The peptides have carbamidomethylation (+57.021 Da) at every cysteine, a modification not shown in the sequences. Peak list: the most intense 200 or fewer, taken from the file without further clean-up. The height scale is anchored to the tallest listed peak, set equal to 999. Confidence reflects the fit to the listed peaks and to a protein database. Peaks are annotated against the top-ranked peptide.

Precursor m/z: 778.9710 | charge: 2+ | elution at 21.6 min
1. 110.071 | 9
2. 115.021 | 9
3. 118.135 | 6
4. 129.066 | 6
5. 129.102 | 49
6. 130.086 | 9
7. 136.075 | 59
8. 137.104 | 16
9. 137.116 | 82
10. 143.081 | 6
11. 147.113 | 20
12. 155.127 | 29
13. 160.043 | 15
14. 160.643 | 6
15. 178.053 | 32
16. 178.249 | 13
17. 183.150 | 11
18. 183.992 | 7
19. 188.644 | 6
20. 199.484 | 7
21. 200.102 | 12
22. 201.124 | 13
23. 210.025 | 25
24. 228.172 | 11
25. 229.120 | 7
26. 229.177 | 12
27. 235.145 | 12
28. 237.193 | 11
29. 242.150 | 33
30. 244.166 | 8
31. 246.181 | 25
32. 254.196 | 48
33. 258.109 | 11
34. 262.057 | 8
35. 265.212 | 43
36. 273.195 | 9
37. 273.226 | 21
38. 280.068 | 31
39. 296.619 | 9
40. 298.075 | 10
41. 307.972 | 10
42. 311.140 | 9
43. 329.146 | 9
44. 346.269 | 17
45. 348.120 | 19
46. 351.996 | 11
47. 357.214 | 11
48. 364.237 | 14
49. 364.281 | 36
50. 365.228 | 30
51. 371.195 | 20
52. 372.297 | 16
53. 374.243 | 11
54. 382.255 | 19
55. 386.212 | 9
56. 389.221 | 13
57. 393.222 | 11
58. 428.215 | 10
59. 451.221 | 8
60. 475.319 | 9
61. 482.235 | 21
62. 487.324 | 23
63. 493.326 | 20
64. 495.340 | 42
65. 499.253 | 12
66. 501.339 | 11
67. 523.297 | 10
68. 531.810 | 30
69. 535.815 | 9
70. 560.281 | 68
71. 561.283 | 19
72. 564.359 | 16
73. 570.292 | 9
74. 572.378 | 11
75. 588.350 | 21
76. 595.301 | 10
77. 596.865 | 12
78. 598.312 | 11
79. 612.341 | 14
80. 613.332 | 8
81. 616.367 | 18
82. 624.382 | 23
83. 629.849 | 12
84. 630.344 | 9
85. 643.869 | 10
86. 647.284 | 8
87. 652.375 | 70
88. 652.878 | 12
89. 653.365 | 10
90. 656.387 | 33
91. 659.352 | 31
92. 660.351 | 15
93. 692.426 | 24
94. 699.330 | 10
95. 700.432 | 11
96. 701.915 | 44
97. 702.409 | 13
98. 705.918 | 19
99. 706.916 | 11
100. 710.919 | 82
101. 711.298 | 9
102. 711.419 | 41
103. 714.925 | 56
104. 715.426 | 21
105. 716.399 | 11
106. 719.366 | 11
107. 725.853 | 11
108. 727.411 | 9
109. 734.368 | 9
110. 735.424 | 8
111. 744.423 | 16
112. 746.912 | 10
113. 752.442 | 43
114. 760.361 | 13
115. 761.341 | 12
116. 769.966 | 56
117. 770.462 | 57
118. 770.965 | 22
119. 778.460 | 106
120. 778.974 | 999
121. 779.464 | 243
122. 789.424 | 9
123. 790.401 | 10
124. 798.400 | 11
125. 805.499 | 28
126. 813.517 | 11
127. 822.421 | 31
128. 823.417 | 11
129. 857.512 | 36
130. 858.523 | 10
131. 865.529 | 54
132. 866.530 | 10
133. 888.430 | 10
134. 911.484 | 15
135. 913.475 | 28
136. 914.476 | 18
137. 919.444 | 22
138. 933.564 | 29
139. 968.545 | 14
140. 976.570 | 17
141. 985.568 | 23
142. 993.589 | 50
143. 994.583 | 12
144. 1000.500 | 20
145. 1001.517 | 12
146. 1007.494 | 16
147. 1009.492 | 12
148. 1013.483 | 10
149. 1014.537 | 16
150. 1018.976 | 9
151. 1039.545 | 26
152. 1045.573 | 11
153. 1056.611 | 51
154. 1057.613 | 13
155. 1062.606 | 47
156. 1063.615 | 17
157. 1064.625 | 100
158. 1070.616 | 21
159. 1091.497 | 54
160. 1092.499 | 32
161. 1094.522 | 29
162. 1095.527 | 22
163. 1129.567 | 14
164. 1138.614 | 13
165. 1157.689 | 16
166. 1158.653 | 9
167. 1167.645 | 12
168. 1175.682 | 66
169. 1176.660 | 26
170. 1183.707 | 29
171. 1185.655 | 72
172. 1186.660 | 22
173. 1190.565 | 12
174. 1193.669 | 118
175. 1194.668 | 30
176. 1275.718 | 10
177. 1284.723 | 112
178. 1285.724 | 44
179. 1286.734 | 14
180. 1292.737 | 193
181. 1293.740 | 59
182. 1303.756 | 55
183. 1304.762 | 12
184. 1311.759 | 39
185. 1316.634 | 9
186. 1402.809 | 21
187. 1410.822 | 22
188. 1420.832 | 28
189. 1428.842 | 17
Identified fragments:
y(1)-18 129.102
y(1)-17 130.086
Y immonium 136.075
y(1) 147.113
y(2)-18 228.172
y(2) 246.181
b(4) 495.340
y(9)-17^2+ 523.297
y(9)^2+ 531.810
y(5) 624.382
b(11)^2+ 656.387
b(12)^2+ 705.918
y(12)^2+ 714.925
y(12)^2+ isotope 715.426
prec-18^2+ 769.966
prec-18^2+ isotope 770.462
prec-18^2+ 2nd isotope 770.965
prec^2+ 778.974
b(8) 933.564
y(9)-17 1045.573
y(9) 1062.606
y(9) isotope 1063.615
b(11) 1311.759
b(12) 1410.822
y(12) 1428.842
Interpretation: KIRPLPPMKSYVK (confidence 0.80) / KIPRLPPMKSYVK (confidence 0.10)
These differ by one swap of neighbours.

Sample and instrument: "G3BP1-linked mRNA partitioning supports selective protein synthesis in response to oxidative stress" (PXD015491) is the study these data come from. The material is from Homo sapiens. Sample details: strain: PC-3; material: cells; extract: streptavidin pull-down of APEX-biotinylated proteins; silac mix: light empty-vector APEX control and heavy APEX-G3BP1. For digestion, trypsin was used. Measured on Orbitrap Fusion Lumos (HCD).